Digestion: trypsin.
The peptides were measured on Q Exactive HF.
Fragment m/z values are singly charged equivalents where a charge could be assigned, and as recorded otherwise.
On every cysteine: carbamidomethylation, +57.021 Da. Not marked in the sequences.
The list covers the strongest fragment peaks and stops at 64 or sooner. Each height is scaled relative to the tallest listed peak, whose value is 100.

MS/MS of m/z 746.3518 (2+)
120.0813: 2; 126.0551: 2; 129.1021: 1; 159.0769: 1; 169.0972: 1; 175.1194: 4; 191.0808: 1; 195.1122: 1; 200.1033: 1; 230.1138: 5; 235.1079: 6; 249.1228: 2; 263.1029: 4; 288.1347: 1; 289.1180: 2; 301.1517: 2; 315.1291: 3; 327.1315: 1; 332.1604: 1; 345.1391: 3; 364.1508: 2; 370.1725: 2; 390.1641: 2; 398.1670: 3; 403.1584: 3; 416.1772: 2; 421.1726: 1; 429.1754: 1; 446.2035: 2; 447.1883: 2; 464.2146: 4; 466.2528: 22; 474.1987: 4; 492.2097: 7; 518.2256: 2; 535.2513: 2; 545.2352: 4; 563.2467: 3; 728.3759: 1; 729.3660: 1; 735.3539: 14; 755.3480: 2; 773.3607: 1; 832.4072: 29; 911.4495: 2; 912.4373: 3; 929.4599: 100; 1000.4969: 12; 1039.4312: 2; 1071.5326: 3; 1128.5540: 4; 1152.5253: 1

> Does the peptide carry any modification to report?
Modifications to report: none.

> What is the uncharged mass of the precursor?
M = (m/z − 1.00728) × 2 = 1490.689 Da.

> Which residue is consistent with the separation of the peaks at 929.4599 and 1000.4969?
The separation is 71.0370, consistent with alanine (A) at residue mass 71.0371.

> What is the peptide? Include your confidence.
* DFTGAAPPPGDGPHR (firm, 99%)

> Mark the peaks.
175.1194 y1, 466.2528 y4, 735.3539 y7, 832.4072 y8, 929.4599 y9, 1000.4969 y10, 1071.5326 y11, 1128.5540 y12, 263.1029 b2, 364.1508 b3, 421.1726 b4, 492.2097 b5, 563.2467 b6, 911.4495 y9-H2O, 912.4373 y9-NH3, 403.1584 b4-H2O, 474.1987 b5-H2O, 545.2352 b6-H2O, 235.1079 a2, 464.2146 a5, 535.2513 a6, 159.0769 int. TG, 169.0972 int. AP, 195.1122 int. PP, 200.1033 int. GAA, 230.1138 int. TGA, 249.1228 int. FT, 301.1517 int. TGAA, 327.1315 int. PGDG, 120.0813 imm F

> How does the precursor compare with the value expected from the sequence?
A theoretical m/z of 746.3524 puts the error at -0.8 ppm.

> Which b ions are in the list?
b2, b3, b4, b5 and b6.

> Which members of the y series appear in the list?
y1, y4, y7, y8, y9, y10, y11 and y12.

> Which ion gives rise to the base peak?
m/z 929.4599 represents y9, namely the last 9 residues (PPPGDGPHR), charge 1+.